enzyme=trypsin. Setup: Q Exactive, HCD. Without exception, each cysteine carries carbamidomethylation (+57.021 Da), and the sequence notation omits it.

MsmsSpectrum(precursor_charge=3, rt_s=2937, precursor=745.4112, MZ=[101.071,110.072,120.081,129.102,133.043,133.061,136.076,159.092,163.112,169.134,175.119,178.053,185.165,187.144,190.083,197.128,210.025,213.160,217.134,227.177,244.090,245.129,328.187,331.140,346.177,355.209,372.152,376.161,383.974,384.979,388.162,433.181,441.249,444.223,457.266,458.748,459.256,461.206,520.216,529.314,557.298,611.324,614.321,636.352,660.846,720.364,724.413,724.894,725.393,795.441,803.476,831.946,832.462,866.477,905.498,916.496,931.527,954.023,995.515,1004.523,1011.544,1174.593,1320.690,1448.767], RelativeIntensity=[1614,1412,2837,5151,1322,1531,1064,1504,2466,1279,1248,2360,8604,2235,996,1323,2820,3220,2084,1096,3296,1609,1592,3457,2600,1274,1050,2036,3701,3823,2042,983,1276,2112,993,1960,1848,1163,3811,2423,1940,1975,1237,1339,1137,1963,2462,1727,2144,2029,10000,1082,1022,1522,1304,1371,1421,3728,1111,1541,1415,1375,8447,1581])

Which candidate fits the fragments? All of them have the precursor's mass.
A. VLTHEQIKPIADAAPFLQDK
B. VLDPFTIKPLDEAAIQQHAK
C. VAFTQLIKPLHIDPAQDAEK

B, that is, VLDPFTIKPLDEAAIQQHAK.

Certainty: high, 99%
Matched peaks: 101.071 imm. Q; 110.072 imm. H; 120.081 imm. F; 129.102 y(1)-H2O; 185.165 a(2); 213.160 b(2); 328.187 b(3); 346.177 PFT internal; 355.209 y(3); 459.256 PFTI internal; 461.206 DPFT internal; 611.324 y(5); 636.352 y(17)^3+; 660.846 y(12)^2+; 724.413 y(6); 724.894 y(13)^2+; 725.393 y(13)^2+ iso1; 795.441 y(7); 831.946 y(15)^2+; 866.477 y(8); 905.498 y(16)^2+; 954.023 y(17)^2+; 995.515 y(9); 1011.544 y(18)^2+; 1320.690 y(12); 1448.767 y(13)